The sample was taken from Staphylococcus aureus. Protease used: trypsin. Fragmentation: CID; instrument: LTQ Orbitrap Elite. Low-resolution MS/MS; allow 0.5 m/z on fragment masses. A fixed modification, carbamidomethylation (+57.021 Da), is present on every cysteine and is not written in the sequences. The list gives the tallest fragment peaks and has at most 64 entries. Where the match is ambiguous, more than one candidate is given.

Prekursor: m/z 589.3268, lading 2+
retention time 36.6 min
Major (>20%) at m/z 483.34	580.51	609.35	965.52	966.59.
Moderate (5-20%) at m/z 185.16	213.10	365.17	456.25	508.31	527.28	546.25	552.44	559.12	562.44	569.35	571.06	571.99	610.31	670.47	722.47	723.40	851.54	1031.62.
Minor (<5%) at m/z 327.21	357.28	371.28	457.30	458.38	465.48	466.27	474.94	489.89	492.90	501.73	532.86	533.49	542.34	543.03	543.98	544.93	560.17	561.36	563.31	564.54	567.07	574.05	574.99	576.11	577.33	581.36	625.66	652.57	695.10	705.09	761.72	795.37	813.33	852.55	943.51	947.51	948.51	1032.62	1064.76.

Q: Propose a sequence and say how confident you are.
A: {"FSDGTTLVIPK": 0.85, "other": 0.15}

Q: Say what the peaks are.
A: b6 = 609.35, prec-H2O^2 = 580.51, b7 = 722.47, b5 = 508.31, y5 = 569.35, b7+i = 723.40, y6 = 670.47, y5-NH3 = 552.44, y4 = 456.25, b6+i = 610.31, b10 = 1031.62, y3 = 357.28, y9 = 943.51, y6-H2O = 652.57, b10+i = 1032.62, y4+i = 457.30

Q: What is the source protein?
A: Phage protein (EIG94_07080, A0A2I7Y9C6), residues 414 to 424.

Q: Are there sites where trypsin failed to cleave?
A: None present.

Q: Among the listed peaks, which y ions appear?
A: y3, y4, y5, y6 and y9.

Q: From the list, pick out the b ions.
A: b5, b6, b7 and b10.